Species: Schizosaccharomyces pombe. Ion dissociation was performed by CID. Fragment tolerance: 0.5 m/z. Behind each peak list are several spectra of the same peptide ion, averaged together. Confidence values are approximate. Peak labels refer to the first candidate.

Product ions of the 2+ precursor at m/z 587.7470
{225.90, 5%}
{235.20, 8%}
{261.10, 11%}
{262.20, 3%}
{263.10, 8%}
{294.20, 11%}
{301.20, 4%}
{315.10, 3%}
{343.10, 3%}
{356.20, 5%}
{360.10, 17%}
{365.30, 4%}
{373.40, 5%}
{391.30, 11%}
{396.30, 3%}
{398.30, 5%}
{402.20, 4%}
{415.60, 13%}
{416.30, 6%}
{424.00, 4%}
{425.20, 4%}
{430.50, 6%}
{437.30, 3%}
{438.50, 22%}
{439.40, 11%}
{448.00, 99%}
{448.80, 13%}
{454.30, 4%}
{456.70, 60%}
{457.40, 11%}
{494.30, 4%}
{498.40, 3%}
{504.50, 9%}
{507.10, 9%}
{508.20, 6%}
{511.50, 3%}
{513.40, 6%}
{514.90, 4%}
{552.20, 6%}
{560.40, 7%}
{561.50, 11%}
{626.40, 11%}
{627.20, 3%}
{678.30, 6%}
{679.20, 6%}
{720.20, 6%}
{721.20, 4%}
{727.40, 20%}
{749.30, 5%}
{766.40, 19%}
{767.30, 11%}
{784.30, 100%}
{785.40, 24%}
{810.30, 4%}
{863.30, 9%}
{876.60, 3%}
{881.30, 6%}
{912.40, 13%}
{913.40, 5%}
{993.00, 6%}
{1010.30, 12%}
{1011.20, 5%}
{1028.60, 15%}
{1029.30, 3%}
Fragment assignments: y2 (294.20), y3 (365.30), y5 (626.40), y6 (727.40), y7 (784.30), y8 (912.40), y8++ (456.70), b2 (263.10), b3 (391.30), b7 (810.30), b8 (881.30), b9 (1028.60), y7-H2O (766.40), b6-H2O (678.30), b8-H2O (863.30), b9-H2O (1010.30), a2 (235.20), b4 or y8-H2O++ (448.00), y7-H2O isotope (767.30), y7 isotope (785.40), y8 isotope (913.40), b9-H2O isotope (1011.20)
Suggested sequence: DFQGTM[Oxidation]NAM[Oxidation]K
Match confidence: confident
Close rivals: n/a
PTMs: oxidation on M6 and oxidation on M9; Elemental formula: C47H75N13O18S2; Theoretical neutral mass: 1173.4794 Da; Explained intensity: 63%; Source protein: Myosin-1 (myo1, Q9Y7Z8); Location: 276-285; Organism: Schizosaccharomyces pombe; Residues the ladder does not order: D1-F2, M6-N7